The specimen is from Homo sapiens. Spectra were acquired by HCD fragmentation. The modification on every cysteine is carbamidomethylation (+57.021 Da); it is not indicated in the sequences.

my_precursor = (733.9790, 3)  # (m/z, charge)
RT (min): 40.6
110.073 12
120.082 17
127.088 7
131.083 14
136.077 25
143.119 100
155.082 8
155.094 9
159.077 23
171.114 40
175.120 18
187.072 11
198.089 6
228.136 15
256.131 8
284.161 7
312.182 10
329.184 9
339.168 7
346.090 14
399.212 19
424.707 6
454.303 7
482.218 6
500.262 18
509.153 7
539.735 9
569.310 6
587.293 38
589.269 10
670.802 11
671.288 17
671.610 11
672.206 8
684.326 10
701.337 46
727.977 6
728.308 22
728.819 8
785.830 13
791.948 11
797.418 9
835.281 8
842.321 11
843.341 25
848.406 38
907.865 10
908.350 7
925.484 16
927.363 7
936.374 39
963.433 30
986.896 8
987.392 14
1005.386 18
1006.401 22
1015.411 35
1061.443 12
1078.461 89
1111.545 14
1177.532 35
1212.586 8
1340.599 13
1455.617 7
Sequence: GLGTGEDDDYVDDFNSTSHR, probability 99%
Modified residues: none
Molecular formula: C90H130N26O39
Calculated mass: 2198.8988 Da
Share of listed intensity explained: 83%
Protein: Centrosomal protein 43 (CEP43, O95684)
Location: 328-347
Order not fixed by the main ion series: G1-L2
What each peak is: 110.073: Imm-H; 120.082: Imm-F; 131.083: int(GT-CO); 136.077: Imm-Y; 143.119: a2; 159.077: int(GT); 171.114: b2; 175.120: y1; 187.072: int(GE); 228.136: b3; 312.182: y2; 329.184: b4; 346.090: int(DDD); 399.212: y3; 424.707: y7++; 482.218: y8++; 500.262: y4; 509.153: int(DDDY); 539.735: y9++; 587.293: y5; 589.269: y10++; 670.802: y11++; 701.337: y6; 727.977: precursor-H2O+++; 728.308: y12++; 785.830: y13++; 842.321: b9-H2O; 843.341: y14++; 848.406: y7; 907.865: y15++; 927.363: y16-H2O++; 936.374: y16++; 963.433: y8; 986.896: y17++; 987.392: y17++ iso1; 1005.386: b10-H2O; 1006.401: y18-H2O++; 1015.411: y18++; 1061.443: y9-NH3; 1078.461: y9; 1177.532: y10; 1340.599: y11; 1455.617: y12